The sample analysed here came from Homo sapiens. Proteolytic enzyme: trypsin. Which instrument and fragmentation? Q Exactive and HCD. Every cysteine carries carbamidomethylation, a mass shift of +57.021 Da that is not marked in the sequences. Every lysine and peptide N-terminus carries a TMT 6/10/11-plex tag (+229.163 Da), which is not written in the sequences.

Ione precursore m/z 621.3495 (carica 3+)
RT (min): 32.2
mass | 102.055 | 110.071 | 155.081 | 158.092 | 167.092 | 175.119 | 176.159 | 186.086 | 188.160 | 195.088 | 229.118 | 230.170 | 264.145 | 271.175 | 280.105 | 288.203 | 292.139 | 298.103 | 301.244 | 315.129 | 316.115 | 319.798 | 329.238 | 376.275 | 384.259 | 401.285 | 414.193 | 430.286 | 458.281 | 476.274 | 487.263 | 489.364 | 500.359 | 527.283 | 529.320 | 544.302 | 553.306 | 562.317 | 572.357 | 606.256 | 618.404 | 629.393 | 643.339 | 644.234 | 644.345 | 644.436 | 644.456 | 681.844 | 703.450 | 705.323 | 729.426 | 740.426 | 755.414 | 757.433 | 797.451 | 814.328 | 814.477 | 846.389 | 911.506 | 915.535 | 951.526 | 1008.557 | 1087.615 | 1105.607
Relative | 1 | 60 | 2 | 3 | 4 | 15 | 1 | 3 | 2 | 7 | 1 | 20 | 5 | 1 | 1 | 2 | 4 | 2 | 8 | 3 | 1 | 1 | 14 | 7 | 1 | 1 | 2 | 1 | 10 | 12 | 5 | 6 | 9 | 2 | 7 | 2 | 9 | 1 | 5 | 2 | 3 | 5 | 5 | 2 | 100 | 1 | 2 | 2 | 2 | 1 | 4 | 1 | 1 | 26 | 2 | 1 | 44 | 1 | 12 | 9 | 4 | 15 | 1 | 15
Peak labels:
175.119  y1
288.203  y2
401.285  y3
500.359  y4
629.393  y5
814.477  y7
951.526  y8
476.274  y8^2
1008.557  y9
1105.607  y10
329.238  b1
458.281  b2
529.320  b3
644.345  b4
757.433  b5
911.506  b7
553.306  b9^2
681.844  b11^2
158.092  y1-NH3
271.175  y2-NH3
384.259  y3-NH3
740.426  y6-NH3
797.451  y7-NH3
1087.615  y10-H2O
544.302  y10-H2O^2
301.244  a1
430.286  a2
155.081  int(PG)
167.092  int(GH-CO)
186.086  int(GQ)
195.088  int(GH)
229.118  int(DI)
292.139  int(PGH)
298.103  int(EAD-H2O)
315.129  int(GQE)
316.115  int(EAD)
102.055  imm(E)
110.071  imm(H)
230.170  cleaved tag
Top candidate: VEADIPGHGQEVLIR (99%)
Elemental formula: C79[13C]4H137N22[15N]O25 | Monoisotopic mass: 1861.0261 Da | Error: +0.3 ppm | Cleavages seen: 14 of 14 | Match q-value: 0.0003 | From protein: Myoglobin (MB, P02144) | Residues whose order the peaks leave open: none